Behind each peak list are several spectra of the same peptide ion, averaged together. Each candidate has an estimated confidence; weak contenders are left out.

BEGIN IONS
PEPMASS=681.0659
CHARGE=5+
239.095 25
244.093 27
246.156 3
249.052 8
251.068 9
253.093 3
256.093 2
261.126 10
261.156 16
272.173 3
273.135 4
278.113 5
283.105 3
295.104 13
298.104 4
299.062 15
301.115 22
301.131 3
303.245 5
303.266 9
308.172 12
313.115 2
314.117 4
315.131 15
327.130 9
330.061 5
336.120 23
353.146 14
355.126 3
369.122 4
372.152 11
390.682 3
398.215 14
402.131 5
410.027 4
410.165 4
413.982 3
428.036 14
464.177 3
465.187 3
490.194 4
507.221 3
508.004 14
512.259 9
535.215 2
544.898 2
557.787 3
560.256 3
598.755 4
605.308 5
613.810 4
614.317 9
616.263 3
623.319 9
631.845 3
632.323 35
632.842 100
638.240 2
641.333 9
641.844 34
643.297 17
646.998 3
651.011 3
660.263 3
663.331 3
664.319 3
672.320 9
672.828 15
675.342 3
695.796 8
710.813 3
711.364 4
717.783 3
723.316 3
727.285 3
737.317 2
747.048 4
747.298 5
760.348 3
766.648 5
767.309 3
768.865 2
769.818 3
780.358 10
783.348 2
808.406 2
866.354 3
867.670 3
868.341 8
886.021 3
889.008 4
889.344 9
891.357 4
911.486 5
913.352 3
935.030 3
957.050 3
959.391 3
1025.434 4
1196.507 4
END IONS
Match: YGDQAM[Oxidation]AGMDHSQMMGHM[Oxidation]GHGNMNHMNHGGK, probability 15%; or YGDQAMAGMDHSQMM[Oxidation]GHM[Oxidation]GHGNMNHMNHGGK, probability 15%; or YGDQAMAGMDHSQM[Oxidation]MGHM[Oxidation]GHGNMNHMNHGGK, probability 15%; or YGDQAMAGM[Oxidation]DHSQMMGHM[Oxidation]GHGNMNHMNHGGK, probability 15%
The site of the modification is ambiguous.
Matched peaks for the leading candidate:
y_3	261.156
b_3	336.120
y_7 2+	390.682
y_4	398.215
b_4	464.177
a_5	507.221
y_5	512.259
b_5	535.215
y_11 2+	598.755
y_6	643.297
y_13 2+	695.796
y_7	780.358
y_16 2+	866.354
y_9	1025.434
y_11	1196.507

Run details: Taxonomy: Escherichia coli. These are HCD spectra.